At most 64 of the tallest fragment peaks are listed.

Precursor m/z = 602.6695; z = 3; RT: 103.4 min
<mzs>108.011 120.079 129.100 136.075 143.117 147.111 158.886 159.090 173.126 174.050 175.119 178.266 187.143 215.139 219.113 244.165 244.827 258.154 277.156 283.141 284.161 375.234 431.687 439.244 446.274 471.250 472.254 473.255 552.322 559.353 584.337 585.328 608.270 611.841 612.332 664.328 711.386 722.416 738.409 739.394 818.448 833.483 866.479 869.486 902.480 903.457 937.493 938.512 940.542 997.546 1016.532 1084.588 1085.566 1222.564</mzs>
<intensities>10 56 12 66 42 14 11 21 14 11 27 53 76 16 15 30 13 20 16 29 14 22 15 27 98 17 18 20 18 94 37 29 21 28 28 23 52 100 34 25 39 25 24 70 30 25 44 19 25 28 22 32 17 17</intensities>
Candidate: DKNIIPGAGAFYIALSR (confidence 0.99)
Intensity explained: 52%
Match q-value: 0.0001
Observed mass: 1804.987 Da
Stretches of unproven order: D1-I4, P6-G7, L15-S16
Marked peaks: 120.079 = imm. F, 136.075 = imm. Y, 175.119 = y1, 219.113 = int. AF, 277.156 = int. YI, 283.141 = int. PGAG, 284.161 = b5-NH3(2+), 375.234 = y3, 446.274 = y4, 471.250 = b4, 559.353 = y5, 584.337 = b5, 611.841 = y12(2+), 722.416 = y6, 738.409 = b7, 866.479 = b9, 869.486 = y7, 937.493 = b10, 940.542 = y8, 997.546 = y9, 1084.588 = b11

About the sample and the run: Yeast (Saccharomyces cerevisiae) strains expressing HA-tagged Tom40 or a Tom40-18 variant were compared with a pdr5-deletion strain carrying the empty p426-ADH vector, four replicates each. The design likely probes proteins associated with the mitochondrial outer membrane translocase Tom40. Experimental condition: organism: Saccharomyces cerevisiae. Digestion: trypsin. The spectra were recorded with HCD fragmentation.